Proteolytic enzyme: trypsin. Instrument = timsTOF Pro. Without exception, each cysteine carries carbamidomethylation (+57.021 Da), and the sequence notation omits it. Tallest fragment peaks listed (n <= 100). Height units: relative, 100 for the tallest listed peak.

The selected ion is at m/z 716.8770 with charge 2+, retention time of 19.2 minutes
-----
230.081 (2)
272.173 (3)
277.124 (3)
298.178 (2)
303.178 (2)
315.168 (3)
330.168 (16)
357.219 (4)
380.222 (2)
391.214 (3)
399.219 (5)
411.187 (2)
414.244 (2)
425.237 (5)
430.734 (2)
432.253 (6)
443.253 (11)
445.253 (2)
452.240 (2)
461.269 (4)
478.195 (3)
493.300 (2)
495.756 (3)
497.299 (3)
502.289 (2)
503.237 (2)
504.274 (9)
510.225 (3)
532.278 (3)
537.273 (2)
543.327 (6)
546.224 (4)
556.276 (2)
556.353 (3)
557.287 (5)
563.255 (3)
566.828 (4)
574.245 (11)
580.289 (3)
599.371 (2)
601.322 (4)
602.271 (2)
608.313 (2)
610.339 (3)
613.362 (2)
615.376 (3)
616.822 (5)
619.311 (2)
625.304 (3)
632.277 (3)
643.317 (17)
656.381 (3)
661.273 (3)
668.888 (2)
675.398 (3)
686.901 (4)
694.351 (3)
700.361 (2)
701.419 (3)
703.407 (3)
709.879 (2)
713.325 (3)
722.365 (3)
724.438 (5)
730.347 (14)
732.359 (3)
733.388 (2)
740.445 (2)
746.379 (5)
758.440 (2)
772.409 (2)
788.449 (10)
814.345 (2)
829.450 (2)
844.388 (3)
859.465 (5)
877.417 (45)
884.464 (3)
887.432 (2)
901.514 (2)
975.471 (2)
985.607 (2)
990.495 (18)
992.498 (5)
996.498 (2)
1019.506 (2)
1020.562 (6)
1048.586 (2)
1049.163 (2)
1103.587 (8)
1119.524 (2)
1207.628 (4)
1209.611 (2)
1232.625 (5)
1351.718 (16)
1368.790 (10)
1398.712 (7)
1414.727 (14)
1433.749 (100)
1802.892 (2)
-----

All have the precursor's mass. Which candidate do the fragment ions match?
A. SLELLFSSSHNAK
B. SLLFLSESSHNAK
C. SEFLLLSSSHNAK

Choose A, SLELLFSSSHNAK. Per candidate, the matched b and y ions number 13 for A, 7 for B and 5 for C.

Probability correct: 99%
Ion assignments:
y3-NH3: 315.168
b3: 330.168
b4-H2O: 425.237
b4: 443.253
y9++: 495.756
y5: 556.276
b11++: 608.313
y11++: 616.822
y6-H2O: 625.304
y6: 643.317
b6: 703.407
y7-NH3: 713.325
y7: 730.347
b7-H2O: 772.409
b8-H2O: 859.465
y8: 877.417
y9: 990.495
y10: 1103.587
y11: 1232.625